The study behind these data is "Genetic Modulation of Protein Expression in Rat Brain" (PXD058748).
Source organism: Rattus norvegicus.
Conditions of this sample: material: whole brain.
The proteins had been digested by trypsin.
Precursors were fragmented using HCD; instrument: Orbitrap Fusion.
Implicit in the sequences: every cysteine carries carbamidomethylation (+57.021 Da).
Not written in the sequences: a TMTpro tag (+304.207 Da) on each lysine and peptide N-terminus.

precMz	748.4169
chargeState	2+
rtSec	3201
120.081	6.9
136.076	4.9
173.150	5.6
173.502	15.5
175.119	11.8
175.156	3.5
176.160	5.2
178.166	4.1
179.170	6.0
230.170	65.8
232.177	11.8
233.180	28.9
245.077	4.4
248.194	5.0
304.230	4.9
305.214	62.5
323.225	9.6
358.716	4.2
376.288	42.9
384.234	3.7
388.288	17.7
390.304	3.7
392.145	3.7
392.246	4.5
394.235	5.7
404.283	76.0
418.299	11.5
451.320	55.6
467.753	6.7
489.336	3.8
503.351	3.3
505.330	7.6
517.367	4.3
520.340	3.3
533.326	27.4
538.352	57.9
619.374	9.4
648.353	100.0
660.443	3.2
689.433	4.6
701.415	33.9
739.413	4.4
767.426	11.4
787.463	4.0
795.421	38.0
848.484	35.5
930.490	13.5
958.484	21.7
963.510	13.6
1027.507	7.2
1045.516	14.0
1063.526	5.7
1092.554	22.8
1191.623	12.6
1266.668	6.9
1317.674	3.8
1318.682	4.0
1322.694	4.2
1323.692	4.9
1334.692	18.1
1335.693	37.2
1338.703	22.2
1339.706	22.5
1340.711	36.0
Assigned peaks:
y1: 451.32
y2: 538.35
y3: 701.42
y4: 848.48
y5: 963.51
y6: 1092.55
b1: 404.28
b2: 533.33
b3: 648.35
b4: 795.42
b5: 958.48
b6: 1045.52
y2-H2O: 520.34
b6-H2O: 1027.51
a1: 376.29
a2: 505.33
a4: 767.43
a5: 930.49
parent-H2O^2: 739.41
int. ED: 245.08
int. EDF: 392.15
F immonium: 120.08
Y immonium: 136.08
cleaved tag: 305.21
Match: VEDFYSK
Certainty: 99%
Modified residues: only the fixed ones | Mass error: -1.5 ppm | Cleavages seen: 6 of 6 | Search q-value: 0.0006 | Source protein: Microtubule-actin cross-linking factor 1 (Macf1, D3ZHV2) | Residues: 3168-3174